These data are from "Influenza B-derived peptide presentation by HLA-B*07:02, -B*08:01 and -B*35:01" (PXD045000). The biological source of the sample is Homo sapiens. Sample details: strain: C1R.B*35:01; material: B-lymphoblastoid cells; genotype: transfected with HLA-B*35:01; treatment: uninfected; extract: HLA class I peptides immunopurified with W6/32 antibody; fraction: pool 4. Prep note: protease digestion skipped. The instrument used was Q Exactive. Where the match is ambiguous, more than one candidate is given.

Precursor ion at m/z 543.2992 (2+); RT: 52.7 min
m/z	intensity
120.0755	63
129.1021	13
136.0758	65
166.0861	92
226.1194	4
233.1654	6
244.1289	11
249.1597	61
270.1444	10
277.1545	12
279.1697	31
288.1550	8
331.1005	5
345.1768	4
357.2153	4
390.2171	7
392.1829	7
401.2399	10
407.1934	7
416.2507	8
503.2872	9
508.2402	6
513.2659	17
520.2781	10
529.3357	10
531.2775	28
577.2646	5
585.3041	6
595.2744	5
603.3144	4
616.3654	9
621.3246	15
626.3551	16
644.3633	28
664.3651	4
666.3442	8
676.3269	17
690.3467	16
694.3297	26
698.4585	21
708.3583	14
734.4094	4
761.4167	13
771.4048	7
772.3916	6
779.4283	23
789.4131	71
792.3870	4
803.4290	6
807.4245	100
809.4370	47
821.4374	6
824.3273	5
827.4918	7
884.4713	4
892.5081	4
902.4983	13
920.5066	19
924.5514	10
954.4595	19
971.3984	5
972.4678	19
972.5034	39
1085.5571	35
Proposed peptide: IYDKTSVLF
Probability: 99%
Mods: none | Chemical formula: C52H80N10O15 | Matched intensity: 61% | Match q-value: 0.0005 | Protein: Zinc finger protein 267 (ZNF267, Q14586) | Protein positions: 189-197 | Organism: Homo sapiens | Precursor neutral mass: 1084.584 Da | Stretches of unproven order: none
Matched peaks: {"b7": 807.4245, "y1": 166.0861, "b7-H2O": 789.4131, "immonium Y": 136.0758, "a2": 249.1597, "y7": 809.4370, "y8": 972.5034, "y2": 279.1697, "a7": 779.4283, "b8": 920.5066, "b6-H2O": 690.3467, "b5": 621.3246, "b6": 708.3583, "b8-H2O": 902.4983, "b2": 277.1545, "int. DK": 244.1289, "b4": 520.2781, "int. TSV-H2O": 270.1444, "int. TSVL": 401.2399, "int. KTSV": 416.2507, "int. TSV": 288.1550, "int. YDK": 407.1934, "b3": 392.1829, "int. YDKT": 508.2402, "a8": 892.5081, "b5-H2O": 603.3144, "int. DKT": 345.1768}